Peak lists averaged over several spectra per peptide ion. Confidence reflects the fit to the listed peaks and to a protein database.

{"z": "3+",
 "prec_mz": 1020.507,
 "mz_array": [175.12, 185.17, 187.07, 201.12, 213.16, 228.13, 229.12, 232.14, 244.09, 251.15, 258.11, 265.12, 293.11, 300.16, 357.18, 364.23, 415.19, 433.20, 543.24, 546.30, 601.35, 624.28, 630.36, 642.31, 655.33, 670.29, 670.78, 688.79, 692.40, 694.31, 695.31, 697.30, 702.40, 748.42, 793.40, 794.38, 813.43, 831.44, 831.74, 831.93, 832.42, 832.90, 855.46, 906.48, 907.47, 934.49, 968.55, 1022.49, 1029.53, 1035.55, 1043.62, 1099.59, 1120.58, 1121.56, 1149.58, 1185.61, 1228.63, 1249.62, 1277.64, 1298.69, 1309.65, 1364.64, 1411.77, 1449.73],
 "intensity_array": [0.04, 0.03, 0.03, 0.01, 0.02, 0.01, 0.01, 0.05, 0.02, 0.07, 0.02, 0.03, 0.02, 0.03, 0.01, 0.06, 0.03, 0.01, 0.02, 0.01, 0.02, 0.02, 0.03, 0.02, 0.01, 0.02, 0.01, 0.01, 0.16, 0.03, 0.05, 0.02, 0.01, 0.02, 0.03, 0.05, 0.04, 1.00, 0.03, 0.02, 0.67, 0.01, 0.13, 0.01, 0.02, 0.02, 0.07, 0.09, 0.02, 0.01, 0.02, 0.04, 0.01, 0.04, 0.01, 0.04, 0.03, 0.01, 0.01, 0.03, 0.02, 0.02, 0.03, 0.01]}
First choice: FM[Oxidation]GTTVVSGTAQAMVIATGANTWFGQLAGR
How sure: 45%
Next best: FMGTTVVSGTAQAM[Oxidation]VIATGANTWFGQLAGR, 45%
The peaks do not settle the modification site.
Protein's organism: Escherichia coli
Assignments, taking the likeliest candidate:
175.12 → y1
232.14 → y2
601.35 → y6
748.42 → y7
831.44 → y16++
831.93 → y16++ M+1
832.42 → b9-CH4SO
934.49 → y8
1035.55 → y9
1149.58 → y10
1277.64 → y12
1449.73 → y14

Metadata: The sample was taken from Escherichia coli. Dissociation method: HCD.